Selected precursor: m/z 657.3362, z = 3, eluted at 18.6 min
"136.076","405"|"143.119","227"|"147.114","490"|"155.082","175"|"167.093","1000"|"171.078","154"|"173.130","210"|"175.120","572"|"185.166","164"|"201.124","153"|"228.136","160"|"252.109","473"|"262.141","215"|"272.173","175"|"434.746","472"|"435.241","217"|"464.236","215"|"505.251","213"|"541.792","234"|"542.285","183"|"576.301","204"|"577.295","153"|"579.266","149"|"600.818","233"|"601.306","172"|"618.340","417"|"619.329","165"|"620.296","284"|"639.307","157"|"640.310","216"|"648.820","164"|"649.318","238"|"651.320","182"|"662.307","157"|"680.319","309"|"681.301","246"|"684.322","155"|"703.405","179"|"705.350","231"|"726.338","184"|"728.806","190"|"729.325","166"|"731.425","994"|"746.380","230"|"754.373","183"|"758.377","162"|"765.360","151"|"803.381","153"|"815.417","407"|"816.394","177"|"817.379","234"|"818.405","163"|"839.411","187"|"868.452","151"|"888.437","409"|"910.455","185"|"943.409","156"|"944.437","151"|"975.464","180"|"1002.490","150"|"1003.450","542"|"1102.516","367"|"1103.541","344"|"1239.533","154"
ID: H(+57.02)GPVGLLHVDAHTDTTDK [60%] / (+57.02)-HGPVGLLHVDAHTDTTDK [25%]
Same sequence; the site is what is uncertain.
Measured neutral mass: 1968.987 Da
Marked peaks for the first candidate: {"a1": 167.093, "b7": 731.425, "y9": 1003.450, "y1": 147.114, "b2": 252.109, "b8(2+)": 434.746, "b6": 618.340, "y17(2+)": 888.437, "y10": 1102.516, "y6": 680.319, "y11(2+)": 620.296, "b10(2+)": 541.792, "y7": 817.379, "y2": 262.141, "y4": 464.236, "b5": 505.251, "p-H2O(3+)": 651.320, "internal GP": 155.082, "y6-H2O": 662.307, "y5": 579.266}

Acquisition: Organism: Homo sapiens. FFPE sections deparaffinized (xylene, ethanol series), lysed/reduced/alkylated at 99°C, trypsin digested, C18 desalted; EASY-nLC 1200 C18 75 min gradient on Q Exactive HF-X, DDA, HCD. Recorded for this sample: material: kidney biopsy, formalin-fixed paraffin-embedded; clinical group: focal segmental glomerulosclerosis (children). Digest: trypsin. Fragmentation was carried out by HCD.